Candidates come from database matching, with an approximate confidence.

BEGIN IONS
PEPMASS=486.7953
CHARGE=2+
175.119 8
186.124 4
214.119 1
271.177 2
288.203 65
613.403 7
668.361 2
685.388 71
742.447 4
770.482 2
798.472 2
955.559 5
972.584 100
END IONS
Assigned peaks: y1 at 175.119 | y2 at 288.203 | b2 at 186.124 | b7 at 685.388 | b8 at 798.472 | y2-17 at 271.177 | b7-17 at 668.361 | a8 at 770.482 | precursor at 972.584
Sequence: GKIALSDIR
Chance of being right: 90%
PTMs: none
Chemical formula: C42H77N13O13
Bond coverage: 3 of 8
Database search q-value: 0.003
From protein: Rhotekin-2 (Rtkn2, Q14B46)
Organism: Mus musculus
Order not shown by the fragments: G1-K2, I3-D7

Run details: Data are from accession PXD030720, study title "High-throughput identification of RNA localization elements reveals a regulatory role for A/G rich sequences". Sample organism: Mus musculus. Sample details: material: RNA pull-down eluate from differentiated neuronal cell lysate; extract: desthiobiotinylated RNA affinity purification. Digestion was done with trypsin. Which instrument? Q Exactive HF. Fragment peaks have been charge-reduced to 1+ wherever their charge could be determined.